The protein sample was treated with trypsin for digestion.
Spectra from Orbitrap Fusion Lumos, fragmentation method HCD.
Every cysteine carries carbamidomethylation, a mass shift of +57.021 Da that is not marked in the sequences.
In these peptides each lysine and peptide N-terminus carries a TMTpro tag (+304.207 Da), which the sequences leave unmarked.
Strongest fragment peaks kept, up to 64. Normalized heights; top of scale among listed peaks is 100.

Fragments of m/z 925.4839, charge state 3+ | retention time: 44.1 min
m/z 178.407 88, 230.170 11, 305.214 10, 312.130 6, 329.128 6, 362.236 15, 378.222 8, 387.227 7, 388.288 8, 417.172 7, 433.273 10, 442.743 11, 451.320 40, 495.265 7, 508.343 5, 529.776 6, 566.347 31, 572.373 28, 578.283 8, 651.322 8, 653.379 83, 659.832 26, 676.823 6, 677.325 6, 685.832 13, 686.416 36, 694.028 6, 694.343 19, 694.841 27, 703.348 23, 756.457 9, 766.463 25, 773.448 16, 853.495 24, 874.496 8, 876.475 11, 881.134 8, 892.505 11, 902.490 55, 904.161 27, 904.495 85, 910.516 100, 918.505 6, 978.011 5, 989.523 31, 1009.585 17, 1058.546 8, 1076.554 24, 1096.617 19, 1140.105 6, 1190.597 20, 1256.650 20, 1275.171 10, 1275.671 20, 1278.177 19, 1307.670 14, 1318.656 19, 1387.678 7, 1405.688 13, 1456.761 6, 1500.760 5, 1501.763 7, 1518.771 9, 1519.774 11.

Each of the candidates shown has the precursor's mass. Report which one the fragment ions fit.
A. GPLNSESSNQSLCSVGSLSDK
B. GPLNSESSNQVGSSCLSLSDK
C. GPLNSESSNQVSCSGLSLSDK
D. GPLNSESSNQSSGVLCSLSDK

Best fit: A

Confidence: 0.90
Peak annotations:
  305.214 whole tag
  362.236 b(1)+
  417.172 int(SSNQ)
  451.320 y(1)+
  566.347 y(2)+
  572.373 b(3)+
  653.379 y(3)+
  686.416 b(4)+
  766.463 y(4)+
  773.448 b(5)+
  853.495 y(5)+
  874.496 a(6)+
  892.505 y(6)-H2O+
  902.490 b(6)+
  910.516 y(6)+
  989.523 b(7)+
  1009.585 y(7)+
  1058.546 b(8)-H2O+
  1076.554 b(8)+
  1096.617 y(8)+
  1190.597 b(9)+
  1256.650 y(9)+
  1318.656 b(10)+
  1387.678 b(11)-H2O+
  1405.688 b(11)+
  1456.761 y(11)+
  1500.760 b(12)-H2O+
  1501.763 b(12)-H2O+ M+1
  1518.771 b(12)+
  1519.774 b(12)+ M+1